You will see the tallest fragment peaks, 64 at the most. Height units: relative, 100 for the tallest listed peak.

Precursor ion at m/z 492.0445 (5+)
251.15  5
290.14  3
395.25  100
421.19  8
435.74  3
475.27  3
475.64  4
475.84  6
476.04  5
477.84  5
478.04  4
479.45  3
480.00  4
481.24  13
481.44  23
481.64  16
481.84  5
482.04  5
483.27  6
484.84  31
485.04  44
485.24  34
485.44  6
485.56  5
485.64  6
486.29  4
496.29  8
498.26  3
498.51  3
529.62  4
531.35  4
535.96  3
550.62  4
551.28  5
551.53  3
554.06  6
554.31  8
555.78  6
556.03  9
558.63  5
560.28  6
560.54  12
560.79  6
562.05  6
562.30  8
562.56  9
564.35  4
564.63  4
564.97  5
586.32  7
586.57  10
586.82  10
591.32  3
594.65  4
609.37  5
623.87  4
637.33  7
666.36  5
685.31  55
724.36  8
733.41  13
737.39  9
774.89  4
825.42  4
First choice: AM[+15.9949]TRDSSSGGSIRLITLDGTGAHH, 0.25 / another sequence or form, 0.75
Observed mass: 2455.186 Da
Fragment matches:
ion	m/z
y6^2	290.14
y4	421.19
y23^5	477.84
y23^5+i	478.04
b16^3	550.62
y17^3	564.63
y17^3+i	564.97
y12-NH3^2	637.33
y14-NH3^2	737.39
b15^2	774.89
b16^2	825.42

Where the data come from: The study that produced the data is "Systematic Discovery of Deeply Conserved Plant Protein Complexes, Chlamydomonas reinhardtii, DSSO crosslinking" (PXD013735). Origin (species): Chlamydomonas reinhardtii. Sample conditions: run type: fraction series; strain: UTEX 90; material: whole-cell native extract; treatment: DSSO crosslinking (0.5 mM, 1 hour); extract: size exclusion chromatography fraction of native extract; fraction: SEC fraction 16. Peptides were generated by digestion with chymotrypsin. These are CID spectra acquired on Orbitrap Fusion Lumos.